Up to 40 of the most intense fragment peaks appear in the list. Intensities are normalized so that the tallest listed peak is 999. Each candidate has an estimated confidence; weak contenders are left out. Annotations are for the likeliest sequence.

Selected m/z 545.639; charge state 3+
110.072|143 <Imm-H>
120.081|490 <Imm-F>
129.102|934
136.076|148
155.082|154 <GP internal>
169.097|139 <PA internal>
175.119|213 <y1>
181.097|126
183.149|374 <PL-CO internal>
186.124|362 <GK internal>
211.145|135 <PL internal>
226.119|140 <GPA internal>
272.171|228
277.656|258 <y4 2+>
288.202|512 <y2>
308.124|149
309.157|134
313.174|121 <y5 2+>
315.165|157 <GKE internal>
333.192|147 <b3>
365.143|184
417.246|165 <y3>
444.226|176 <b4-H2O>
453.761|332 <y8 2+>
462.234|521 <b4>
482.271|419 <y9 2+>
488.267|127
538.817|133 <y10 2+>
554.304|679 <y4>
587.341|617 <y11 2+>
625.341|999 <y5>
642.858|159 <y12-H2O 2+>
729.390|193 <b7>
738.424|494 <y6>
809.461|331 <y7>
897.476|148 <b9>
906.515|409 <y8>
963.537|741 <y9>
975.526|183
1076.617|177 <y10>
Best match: FGKEPLGPALAHELR
Match confidence: 99%
Protein match: Methanethiol oxidase (SELENBP1, Q13228); Order taken from the database: F1-K3

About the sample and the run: Source species: Homo sapiens. Precursors were fragmented using HCD.